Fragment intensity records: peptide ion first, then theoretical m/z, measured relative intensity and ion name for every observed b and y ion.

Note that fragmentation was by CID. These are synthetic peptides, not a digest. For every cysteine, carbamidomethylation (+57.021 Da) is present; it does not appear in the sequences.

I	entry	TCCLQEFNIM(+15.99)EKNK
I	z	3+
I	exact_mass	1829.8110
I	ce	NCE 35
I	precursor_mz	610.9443
#Product m/z  relative abundance (%)  ion
195.129  0.1  y3++
261.156  0.8  y2+
262.086  6.3  b2+
333.168  0.1  y5++
389.251  1.9  y3+
389.710  1.9  y6++
422.116  1.7  b3+
446.731  1.0  y7++
518.293  1.2  y4+
520.266  3.3  y8++
535.200  1.3  b4+
584.787  5.9  y9++
648.816  8.4  y10++
663.259  0.9  b5+
665.329  1.6  y5+
705.358  8.3  y11++
778.413  1.0  y6+
785.374  100.0  y12++
785.839  100.0  b12++
792.302  2.1  b6+
842.860  1.0  b13++
865.389  7.4  y13++
892.456  1.3  y7+
939.370  0.7  b7+
1039.524  0.5  y8+
1053.413  0.5  b8+
1166.497  0.3  b9+
1168.567  0.3  y9+
1296.625  0.2  y10+
1313.532  0.1  b10+
1442.575  0.1  b11+

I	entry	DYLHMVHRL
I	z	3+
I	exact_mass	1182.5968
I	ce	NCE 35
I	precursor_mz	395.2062
#Product m/z  relative abundance (%)  ion
132.102  1.3  y1+
213.135  1.7  y3++
265.124  0.6  b4++
279.098  13.2  b2+
288.203  1.7  y2+
328.189  4.0  y5++
330.644  0.8  b5++
380.178  3.6  b6++
396.719  1.4  y6++
425.262  8.7  y3+
448.708  1.2  b7++
453.261  100.0  y7++
524.330  6.8  y4+
526.758  4.5  b8++
529.241  2.0  b4+
534.792  5.4  y8++
655.371  8.7  y5+
660.281  1.1  b5+
759.349  0.2  b6+
792.430  0.1  y6+
896.408  0.1  b7+
905.514  0.1  y7+

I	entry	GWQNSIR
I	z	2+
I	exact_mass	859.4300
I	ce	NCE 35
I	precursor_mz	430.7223
#Product m/z  relative abundance (%)  ion
175.119  11.9  y1+
244.108  58.7  b2+
245.143  10.1  y4++
288.203  21.7  y2+
309.172  20.5  y5++
372.167  17.1  b3+
375.235  11.4  y3+
402.212  15.0  y6++
486.210  5.7  b4+
489.278  46.4  y4+
573.242  9.4  b5+
617.337  100.0  y5+
686.326  4.1  b6+

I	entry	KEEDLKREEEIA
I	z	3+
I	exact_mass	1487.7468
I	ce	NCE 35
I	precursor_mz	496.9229
#Product m/z  relative abundance (%)  ion
203.139  4.7  y2+
258.145  2.0  b2+
308.153  0.2  b5++
332.182  1.2  y3+
372.200  0.9  b6++
373.688  1.3  y6++
387.187  4.3  b3+
437.735  2.5  y7++
450.251  90.6  b7++
461.224  0.7  y4+
494.277  2.3  y8++
502.214  11.8  b4+
514.772  4.4  b8++
579.293  9.1  b9++
590.267  0.7  y5+
615.298  2.8  b5+
616.312  5.8  y10++
643.815  62.8  b10++
680.833  35.9  y11++
700.357  100.0  b11++
743.393  0.4  b6+
746.368  2.9  y6+
874.463  0.5  y7+
987.547  0.3  y8+

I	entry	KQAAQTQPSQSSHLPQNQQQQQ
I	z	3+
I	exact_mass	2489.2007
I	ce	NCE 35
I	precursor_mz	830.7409
#Product m/z  relative abundance (%)  ion
257.161  4.2  b2+
275.135  3.9  y2+
314.674  0.1  b6++
328.198  0.6  b3+
378.704  0.3  b7++
399.235  1.6  b4+
403.194  4.0  y3+
427.230  0.1  b8++
470.746  0.2  b9++
527.294  2.7  b5+
531.252  5.5  y4+
534.775  1.9  b10++
578.291  1.7  b11++
628.341  3.5  b6+
659.311  4.4  y5+
668.324  1.4  y11++
690.337  8.6  b13++
711.840  8.2  y12++
746.879  47.0  b14++
756.400  40.8  b7+
773.354  10.9  y6+
795.405  8.2  b15++
819.385  22.9  y14++
853.453  1.4  b8+
859.434  60.5  b16++
867.911  72.7  y15++
901.412  1.1  y7+
916.456  30.1  b17++
931.941  4.7  y16++
940.485  2.3  b9+
980.485  57.9  b18++
982.464  9.5  y17++
998.465  17.7  y8+
1044.515  71.3  b19++
1046.494  3.0  y18++
1068.543  5.5  b10+
1082.012  4.6  y19++
1108.544  100.0  b20++
1111.549  3.0  y9+
1117.531  3.7  y20++
1155.575  3.6  b11+
1172.573  73.9  b21++
1181.560  1.2  y21++
1242.607  0.6  b12+
1248.608  0.5  y10+
1335.640  0.9  y11+
1379.666  0.5  b13+
1422.672  2.5  y12+
1492.750  1.7  b14+
1550.731  0.1  y13+
1589.803  0.1  b15+
1637.763  0.1  y14+
1717.862  0.1  b16+
1734.815  0.1  y15+
1959.963  0.1  b18+

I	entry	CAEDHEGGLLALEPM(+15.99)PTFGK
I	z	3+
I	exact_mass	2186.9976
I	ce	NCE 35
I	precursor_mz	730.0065
#Product m/z  relative abundance (%)  ion
232.075  0.4  b2+
275.155  0.5  y5++
351.203  3.2  y3+
361.118  0.4  b3+
397.199  14.6  y7++
400.137  0.7  b7++
428.648  1.1  b8++
452.250  1.8  y4+
461.721  2.1  y8++
476.145  2.0  b4+
485.190  4.8  b9++
518.263  4.7  y9++
541.732  18.3  b10++
549.303  11.5  y5+
553.781  23.6  y10++
577.251  24.3  b11++
610.323  3.4  y11++
613.203  3.6  b5+
633.793  19.5  b12++
695.376  4.9  y13++
696.339  5.2  y6+
698.314  100.0  b13++
723.887  17.6  y14++
742.246  1.3  b6+
746.840  1.8  b14++
788.408  2.2  y15++
793.391  69.5  y7+
799.268  3.3  b7+
820.358  15.5  b15++
856.289  2.5  b8+
856.937  2.5  y16++
868.885  2.2  b16++
914.451  2.6  y17++
919.408  6.1  b17++
922.434  22.0  y8+
969.373  7.3  b9+
978.972  4.2  y18++
992.943  10.5  b18++
1014.491  3.0  y19++
1021.453  11.0  b19++
1035.518  10.2  y9+
1082.457  25.4  b10+
1106.555  11.5  y10+
1153.494  6.4  b11+
1219.639  1.3  y11+
1266.578  2.0  b12+
1389.745  0.3  y13+
1395.621  5.6  b13+
1492.674  0.1  b14+

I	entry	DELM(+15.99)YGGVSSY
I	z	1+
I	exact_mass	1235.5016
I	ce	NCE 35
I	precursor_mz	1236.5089
#Product m/z  relative abundance (%)  ion
356.145  0.2  y3+
358.161  0.6  b3+
455.214  0.3  y4+
505.196  5.0  b4+
512.235  0.6  y5+
569.257  3.1  y6+
668.260  8.6  b5+
725.281  6.0  b6+
732.320  20.3  y7+
782.303  11.5  b7+
879.355  9.5  y8+
881.371  100.0  b8+
968.403  30.8  b9+
992.439  12.1  y9+
1055.435  33.6  b10+
1121.482  0.6  y10+

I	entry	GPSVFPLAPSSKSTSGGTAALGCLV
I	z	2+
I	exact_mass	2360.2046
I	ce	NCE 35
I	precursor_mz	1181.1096
#Product m/z  relative abundance (%)  ion
391.201  2.7  y3+
488.250  4.4  b5+
561.307  10.7  y5+
584.822  1.5  b12++
585.303  1.5  b6+
628.338  0.5  b13++
632.344  5.0  y6+
661.343  0.9  y14++
698.387  11.5  b7+
703.381  1.5  y7+
704.859  1.3  y15++
748.375  1.0  y16++
750.888  1.1  b16++
769.424  36.7  b8+
796.901  3.1  y17++
804.428  2.8  y8+
829.923  1.4  b18++
832.420  1.7  y18++
861.450  4.6  y9+
865.441  2.0  b19++
900.960  1.6  b20++
918.471  6.9  y10+
937.488  21.2  y20++
953.509  5.8  b10+
957.502  10.1  b21++
986.013  0.6  b22++
1005.503  2.2  y11+
1011.022  25.6  y21++
1040.541  2.8  b11+
1066.028  7.5  b23++
1106.551  2.9  y12+
1122.570  24.0  b24++
1152.599  1.5  y24++
1168.636  2.6  b12+
1193.583  3.4  y13+
1255.668  3.0  b13+
1321.678  4.3  y14+
1356.716  8.9  b14+
1408.710  3.5  y15+
1443.748  8.1  b15+
1495.742  3.4  y16+
1500.769  2.8  b16+
1557.791  5.5  b17+
1592.795  100.0  y17+
1658.838  6.5  b18+
1663.832  22.2  y18+
1729.875  9.7  b19+
1776.916  1.2  y19+
1800.913  20.7  b20+
1873.969  25.4  y20+
1913.997  2.8  b21+
1971.018  1.9  b22+

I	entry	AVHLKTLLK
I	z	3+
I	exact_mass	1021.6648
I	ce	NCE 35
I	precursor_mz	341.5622
#Product m/z  relative abundance (%)  ion
147.113  5.7  y1+
171.113  11.7  b2+
187.144  3.5  y3++
211.132  0.1  b4++
237.668  7.5  y4++
260.197  9.1  y2+
275.179  11.3  b5++
301.715  2.8  y5++
308.172  8.7  b3+
325.703  4.2  b6++
358.257  11.0  y6++
373.281  12.2  y3+
382.245  2.2  b7++
421.256  6.5  b4+
426.787  100.0  y7++
438.787  10.5  b8++
474.329  10.7  y4+
476.321  23.0  y8++
549.351  13.0  b5+
602.424  2.1  y5+
650.398  0.2  b6+
715.508  1.1  y6+
763.482  0.7  b7+

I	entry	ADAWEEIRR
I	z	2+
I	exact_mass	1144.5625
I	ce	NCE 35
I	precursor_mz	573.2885
#Product m/z  relative abundance (%)  ion
175.119  2.4  y1+
187.071  1.0  b2+
258.108  2.4  b3+
287.177  1.4  y4++
331.220  0.5  y2+
351.698  0.4  y5++
444.188  6.2  b4+
444.304  6.2  y3+
444.738  6.2  y6++
480.257  100.0  y7++
486.233  0.1  b8++
537.770  1.5  y8++
702.273  2.0  b6+
702.389  2.0  y5+
815.357  0.3  b7+
888.469  0.1  y6+
959.506  0.1  y7+
971.458  5.5  b8+

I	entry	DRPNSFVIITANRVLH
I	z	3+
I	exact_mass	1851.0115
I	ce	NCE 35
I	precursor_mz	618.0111
#Product m/z  relative abundance (%)  ion
185.098  0.1  b3++
242.119  0.1  b4++
262.669  0.2  y4++
269.161  2.3  y2+
272.135  0.7  b2+
319.690  0.4  y5++
355.209  0.5  y6++
359.169  1.4  b6++
368.229  0.9  y3+
369.188  0.3  b3+
405.733  4.2  y7++
408.704  5.4  b7++
462.275  5.9  y8++
465.246  6.5  b8++
483.231  0.3  b4+
518.817  4.3  y9++
521.788  2.8  b9++
524.330  1.3  y4+
568.351  0.7  y10++
570.263  2.0  b5+
572.311  4.9  b10++
638.373  6.1  y5+
685.401  0.5  y12++
709.410  10.1  y6+
717.331  5.8  b6+
742.423  4.0  y13++
742.902  4.0  b13++
792.436  18.5  b14++
810.458  21.6  y7+
816.400  15.0  b7+
848.978  100.0  b15++
923.542  8.3  y8+
929.484  13.4  b8+
1036.626  2.5  y9+
1042.568  2.3  b9+
1135.695  0.4  y10+
1143.616  0.3  b10+
1214.653  0.1  b11+